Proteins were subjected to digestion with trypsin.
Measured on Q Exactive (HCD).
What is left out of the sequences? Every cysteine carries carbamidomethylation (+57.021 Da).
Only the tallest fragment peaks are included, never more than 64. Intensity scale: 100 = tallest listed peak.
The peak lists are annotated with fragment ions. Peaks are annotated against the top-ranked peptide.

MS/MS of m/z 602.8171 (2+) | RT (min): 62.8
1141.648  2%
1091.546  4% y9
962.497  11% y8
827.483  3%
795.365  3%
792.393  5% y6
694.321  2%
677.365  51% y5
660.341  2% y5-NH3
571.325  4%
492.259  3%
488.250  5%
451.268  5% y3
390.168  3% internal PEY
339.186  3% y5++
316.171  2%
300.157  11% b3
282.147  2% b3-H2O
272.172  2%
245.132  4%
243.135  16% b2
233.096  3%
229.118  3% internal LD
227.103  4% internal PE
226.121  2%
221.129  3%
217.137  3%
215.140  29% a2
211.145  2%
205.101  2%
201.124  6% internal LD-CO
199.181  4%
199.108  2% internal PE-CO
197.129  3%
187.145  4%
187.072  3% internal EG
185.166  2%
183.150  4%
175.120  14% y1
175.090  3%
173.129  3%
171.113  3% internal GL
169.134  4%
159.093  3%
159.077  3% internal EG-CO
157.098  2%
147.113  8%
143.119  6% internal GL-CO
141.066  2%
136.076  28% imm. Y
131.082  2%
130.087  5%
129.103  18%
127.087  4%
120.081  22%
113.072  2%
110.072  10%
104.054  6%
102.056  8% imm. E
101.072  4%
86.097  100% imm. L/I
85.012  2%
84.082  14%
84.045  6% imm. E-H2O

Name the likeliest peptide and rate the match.
IEGLDPEYIR
Match confidence: 99%
Alternative assignments: -